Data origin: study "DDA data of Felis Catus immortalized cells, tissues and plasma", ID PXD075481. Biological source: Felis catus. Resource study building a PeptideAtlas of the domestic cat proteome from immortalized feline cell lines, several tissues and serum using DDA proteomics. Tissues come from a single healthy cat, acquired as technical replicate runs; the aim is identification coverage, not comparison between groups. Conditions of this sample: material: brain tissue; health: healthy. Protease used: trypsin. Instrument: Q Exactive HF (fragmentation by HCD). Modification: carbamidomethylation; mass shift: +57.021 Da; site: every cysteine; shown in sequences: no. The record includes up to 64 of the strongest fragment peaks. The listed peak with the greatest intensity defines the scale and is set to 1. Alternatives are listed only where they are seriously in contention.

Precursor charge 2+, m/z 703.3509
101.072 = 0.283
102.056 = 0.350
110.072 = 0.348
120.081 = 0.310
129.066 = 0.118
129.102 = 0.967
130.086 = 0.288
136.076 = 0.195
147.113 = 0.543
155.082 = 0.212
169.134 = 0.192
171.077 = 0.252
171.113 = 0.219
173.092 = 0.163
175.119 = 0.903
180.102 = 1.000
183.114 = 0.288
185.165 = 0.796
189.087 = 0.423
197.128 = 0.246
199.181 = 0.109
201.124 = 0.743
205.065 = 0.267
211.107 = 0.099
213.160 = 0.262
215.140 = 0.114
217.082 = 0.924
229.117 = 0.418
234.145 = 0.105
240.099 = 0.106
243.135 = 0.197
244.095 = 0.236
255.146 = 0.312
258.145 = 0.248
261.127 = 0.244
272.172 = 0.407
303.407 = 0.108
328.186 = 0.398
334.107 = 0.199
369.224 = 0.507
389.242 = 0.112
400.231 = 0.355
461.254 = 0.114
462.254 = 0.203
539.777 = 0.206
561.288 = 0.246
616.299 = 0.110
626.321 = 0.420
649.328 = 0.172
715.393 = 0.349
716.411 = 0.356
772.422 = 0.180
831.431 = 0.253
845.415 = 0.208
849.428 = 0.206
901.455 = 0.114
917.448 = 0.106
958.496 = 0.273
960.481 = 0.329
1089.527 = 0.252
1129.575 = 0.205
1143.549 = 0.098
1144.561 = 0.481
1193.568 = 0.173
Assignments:
  147.113 y1+
  389.242 y3+
  561.288 y5+
  539.777 y9++
  1193.568 y10+
  213.160 b2+
  328.186 b3+
  129.102 y1-H2O+
  130.086 y1-NH3+
  258.145 y2-H2O+
  772.422 y7-CH4SO+
  1129.575 y10-CH4SO+
  185.165 a2+
  102.056 imm(E)
Match: VLDLEM(ox)KGDIEK (90%)
Calculated monoisotopic mass: 1404.7170 Da | Cleavages seen: 5 of 11 | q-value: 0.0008 | Source protein: Annexin (ANXA1, A0ABI7YAP7) | Residues: 270-281 | Species: Felis catus | Stretches of unproven order: V1-L2, L4-K7, G8-D9, I10-E11